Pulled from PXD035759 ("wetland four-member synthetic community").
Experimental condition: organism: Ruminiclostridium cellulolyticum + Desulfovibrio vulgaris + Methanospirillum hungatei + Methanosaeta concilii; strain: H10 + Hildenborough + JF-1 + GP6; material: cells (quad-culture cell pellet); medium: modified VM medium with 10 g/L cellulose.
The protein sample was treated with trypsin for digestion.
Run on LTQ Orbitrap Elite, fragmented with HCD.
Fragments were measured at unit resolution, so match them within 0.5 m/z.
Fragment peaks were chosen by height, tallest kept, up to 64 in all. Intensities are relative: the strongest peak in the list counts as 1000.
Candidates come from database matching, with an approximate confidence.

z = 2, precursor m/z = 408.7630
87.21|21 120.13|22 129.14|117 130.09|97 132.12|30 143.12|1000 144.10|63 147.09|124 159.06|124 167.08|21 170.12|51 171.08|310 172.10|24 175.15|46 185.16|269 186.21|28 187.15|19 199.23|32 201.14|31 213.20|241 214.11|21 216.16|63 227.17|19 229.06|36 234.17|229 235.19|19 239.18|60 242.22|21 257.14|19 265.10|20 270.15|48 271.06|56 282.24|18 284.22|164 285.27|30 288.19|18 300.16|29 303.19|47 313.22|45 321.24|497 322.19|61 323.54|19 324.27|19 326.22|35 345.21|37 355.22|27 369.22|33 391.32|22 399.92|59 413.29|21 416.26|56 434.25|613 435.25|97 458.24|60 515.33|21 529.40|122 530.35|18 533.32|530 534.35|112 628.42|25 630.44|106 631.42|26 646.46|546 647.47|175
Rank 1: GLLVISSK
Confidence in the match: 0.99
Calculated mass: 815.5117 Da
Mass error: -0.3 ppm
Explained intensity: 68%
Bonds covered: 6 of 7
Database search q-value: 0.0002
Order taken from the database: G1-L2
Peak identities: y1-H2O 129.14, a2 143.12, y1 147.09, b2 171.08, y2-H2O 216.16, y2 234.17, b3 284.22, y3-H2O 303.19, y3 321.24, y4-H2O 416.26, y4 434.25, y4 iso1 435.25, y5-H2O 515.33, y5 533.32, y5 iso1 534.35, y6-H2O 628.42, y6 646.46, y6 iso1 647.47